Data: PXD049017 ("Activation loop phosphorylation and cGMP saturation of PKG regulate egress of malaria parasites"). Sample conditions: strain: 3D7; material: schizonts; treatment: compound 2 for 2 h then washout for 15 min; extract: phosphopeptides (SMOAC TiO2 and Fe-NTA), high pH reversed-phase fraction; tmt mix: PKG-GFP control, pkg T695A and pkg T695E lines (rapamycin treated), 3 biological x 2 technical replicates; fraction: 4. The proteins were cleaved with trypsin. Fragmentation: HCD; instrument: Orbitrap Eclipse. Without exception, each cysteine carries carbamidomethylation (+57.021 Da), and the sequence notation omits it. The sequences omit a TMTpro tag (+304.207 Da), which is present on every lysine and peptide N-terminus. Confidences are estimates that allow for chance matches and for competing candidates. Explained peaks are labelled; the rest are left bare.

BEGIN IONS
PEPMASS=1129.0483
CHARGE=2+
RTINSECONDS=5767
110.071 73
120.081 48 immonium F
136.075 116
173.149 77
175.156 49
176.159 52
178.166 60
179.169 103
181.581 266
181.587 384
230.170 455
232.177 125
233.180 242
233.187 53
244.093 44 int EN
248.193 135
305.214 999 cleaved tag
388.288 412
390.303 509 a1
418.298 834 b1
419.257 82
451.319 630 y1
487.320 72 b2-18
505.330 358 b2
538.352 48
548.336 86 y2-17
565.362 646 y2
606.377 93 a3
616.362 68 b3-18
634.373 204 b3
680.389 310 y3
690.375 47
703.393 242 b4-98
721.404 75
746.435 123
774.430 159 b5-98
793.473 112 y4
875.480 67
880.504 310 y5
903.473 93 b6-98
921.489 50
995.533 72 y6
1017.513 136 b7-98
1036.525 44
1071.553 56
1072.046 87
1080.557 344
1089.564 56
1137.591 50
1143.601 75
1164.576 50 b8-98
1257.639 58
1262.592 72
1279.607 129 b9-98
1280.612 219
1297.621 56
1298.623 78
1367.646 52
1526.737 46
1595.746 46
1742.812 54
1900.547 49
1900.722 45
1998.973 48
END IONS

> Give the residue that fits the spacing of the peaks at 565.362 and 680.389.
The spacing comes out at 115.027. That corresponds to aspartate (D), residue mass 115.027.

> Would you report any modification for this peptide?
Yes, the peptide carries phosphorylation on S4.

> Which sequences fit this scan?
LSES[+79.9663]AENFDSLDNK
How sure: 99%
Next best: none found

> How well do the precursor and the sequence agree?
The calculated value is m/z 1129.0477, and the resulting error is +0.5 ppm.